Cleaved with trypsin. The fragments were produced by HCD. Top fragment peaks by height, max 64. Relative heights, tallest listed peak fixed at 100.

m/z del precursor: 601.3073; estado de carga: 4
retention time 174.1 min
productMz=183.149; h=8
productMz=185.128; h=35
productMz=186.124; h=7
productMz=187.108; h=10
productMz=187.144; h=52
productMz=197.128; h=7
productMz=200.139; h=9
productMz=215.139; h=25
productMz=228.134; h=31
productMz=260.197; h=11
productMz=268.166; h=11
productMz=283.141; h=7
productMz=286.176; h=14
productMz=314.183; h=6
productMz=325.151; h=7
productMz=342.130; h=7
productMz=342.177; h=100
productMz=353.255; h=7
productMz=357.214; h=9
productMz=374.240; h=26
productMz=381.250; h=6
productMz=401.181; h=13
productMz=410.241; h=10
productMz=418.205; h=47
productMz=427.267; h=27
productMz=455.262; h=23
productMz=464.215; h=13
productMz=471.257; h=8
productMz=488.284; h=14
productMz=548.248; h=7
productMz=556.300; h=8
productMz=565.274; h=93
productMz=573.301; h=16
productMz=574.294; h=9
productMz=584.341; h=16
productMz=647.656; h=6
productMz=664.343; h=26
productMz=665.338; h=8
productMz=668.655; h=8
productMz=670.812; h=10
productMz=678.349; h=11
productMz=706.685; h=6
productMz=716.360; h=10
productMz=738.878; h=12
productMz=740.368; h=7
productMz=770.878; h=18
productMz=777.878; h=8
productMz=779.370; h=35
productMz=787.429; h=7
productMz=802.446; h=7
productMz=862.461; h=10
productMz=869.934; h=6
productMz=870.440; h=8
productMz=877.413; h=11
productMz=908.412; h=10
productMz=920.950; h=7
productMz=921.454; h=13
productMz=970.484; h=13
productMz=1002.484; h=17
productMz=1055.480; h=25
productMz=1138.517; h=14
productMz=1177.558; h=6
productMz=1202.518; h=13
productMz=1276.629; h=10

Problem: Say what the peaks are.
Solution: 418.21 [y3+ +NER] | 565.27 [y4+ +F] | 283.14 [y4++] | 664.34 [y5+ +V] | 779.37 [y6+ +D] | 908.41 [y7+ +E] | 1055.48 [y8+ +F] | 1202.52 [y9+ +M[+15.9949]] | 770.88 [y12++ +PLK] | 920.95 [y15++ +GKD] | 1002.48 [y16++ +Y] | 668.66 [y16+++] | 185.13 [b2+ +AL] | 286.18 [b3+ +T] | 862.46 [b8+] | 869.93 [b15++] | 401.18 [y3-NH3+] | 548.25 [y4-NH3+] | 1138.52 [y9-CH4SO+] | 738.88 [y12-CH4SO++] | 970.48 [y16-CH4SO++] | 268.17 [b3-H2O+] | 381.25 [b4-H2O+] | 471.26 [b9-H2O++] | 464.22 [int YGKD] | 870.44 [b15++ iso1] | 921.45 [y15++ iso1]

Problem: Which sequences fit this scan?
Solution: ALTLYGKDPLKM[+15.9949]FEDVFNER
Probability correct: 99%